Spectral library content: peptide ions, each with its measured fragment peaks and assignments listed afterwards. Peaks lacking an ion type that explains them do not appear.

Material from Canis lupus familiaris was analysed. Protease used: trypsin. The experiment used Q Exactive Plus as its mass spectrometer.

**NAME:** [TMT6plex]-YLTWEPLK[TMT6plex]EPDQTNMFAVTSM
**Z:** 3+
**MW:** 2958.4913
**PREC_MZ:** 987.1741
MZ	Abund (%)	annotation
1262.168	17	b17^2
1226.625	15	b16^2
1153.095	36	b15^2
1087.583	59	b14^2
1030.559	14	b13^2
980.041	17	b12^2
922.486	72	b5
916.508	38	b11^2+i
916.008	28	b11^2
909.522	10	PLK[TMT6plex]EPD internal
894.491	12	a5
809.965	72	b9^2
793.441	31	b4
745.445	56	b8^2
687.272	9	PDQTNM internal
607.365	44	b3
589.348	10	b3-H2O
568.402	10	PLK[TMT6plex] internal
506.319	33	b2
393.234	37	b1
365.240	15	a1
341.144	11	PDQ internal
338.137	12	y3
237.090	37	y2
230.170	93	whole tag
219.113	11	FA internal
219.080	9	y2-H2O
216.097	8	TN internal
201.123	11	VT internal
191.117	10	FA-CO internal
189.087	35	TS internal
183.112	9	VT-H2O internal
171.076	12	TS-H2O internal
161.092	24	TS-CO internal
159.092	21	immonium W
150.059	42	y1
136.075	23	immonium Y
120.081	100	immonium F
104.053	24	immonium M
102.055	11	immonium E
101.071	9	immonium Q
//
How sure: 99%

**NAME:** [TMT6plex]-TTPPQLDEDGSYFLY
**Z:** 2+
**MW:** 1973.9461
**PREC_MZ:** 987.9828
MZ	Abund (%)	annotation
1370.663	7	b11
1352.655	21	b11-H2O
1226.614	8	b9
1111.588	7	b8
982.540	22	b7
867.513	27	b6
839.518	5	a6
754.430	59	b5
726.438	8	a5
680.326	4	PPQLDE internal
551.282	15	PPQLD internal
511.309	4	b3-H2O
473.188	6	LDED internal
436.255	4	PPQL internal
432.265	78	b2
414.254	8	b2-H2O
404.270	7	a2
360.103	6	DED internal
358.160	4	LDE internal
331.217	16	b1
323.171	12	PPQ internal
311.139	7	YF internal
295.164	10	y2
283.144	12	YF-CO internal
261.159	9	FL internal
245.077	17	DE internal
233.165	23	FL-CO internal
230.170	18	whole tag
229.118	9	LD internal
227.067	4	DE-H2O internal
226.119	5	PQ internal
217.082	4	DE-CO internal
182.081	7	y1
136.076	100	immonium Y
120.081	56	immonium F
//
How sure: 99%

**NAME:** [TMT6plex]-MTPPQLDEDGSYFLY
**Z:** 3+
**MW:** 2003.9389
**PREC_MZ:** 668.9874
MZ	Abund (%)	annotation
1382.638	5	b11-H2O
897.502	9	b6
784.423	33	b5
551.285	5	PPQLD internal
462.258	62	b2
444.246	8	b2-H2O
434.264	5	a2
361.211	12	b1
323.171	7	PPQ internal
295.166	6	y2
245.076	13	DE internal
230.170	57	whole tag
229.119	4	LD internal
227.066	5	DE-H2O internal
226.119	14	PQ internal
182.081	22	y1
136.076	100	immonium Y
120.081	91	immonium F
102.056	7	immonium E
101.071	5	immonium Q
//
How sure: 99%

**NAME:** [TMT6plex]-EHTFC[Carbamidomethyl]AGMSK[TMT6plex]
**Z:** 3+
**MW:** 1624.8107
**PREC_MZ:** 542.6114
MZ	Abund (%)	annotation
882.437	4	y6
744.385	4	b4
722.411	8	y5
651.370	14	y4
597.318	10	b3
594.349	5	y3
579.307	8	b3-H2O
496.272	17	b2
468.278	4	a2
463.308	21	y2
452.714	4	b5^2
376.276	25	y1
363.692	4	b4-H2O^2
359.212	14	b1
331.218	5	a1
299.164	16	b3^2
290.158	17	b3-H2O^2
289.096	4	C[Carbamidomethyl]AG internal
248.639	13	b2^2
230.170	100	whole tag
133.043	12	immonium C(cam)
120.081	35	immonium F
110.072	50	immonium H
//
How sure: 99%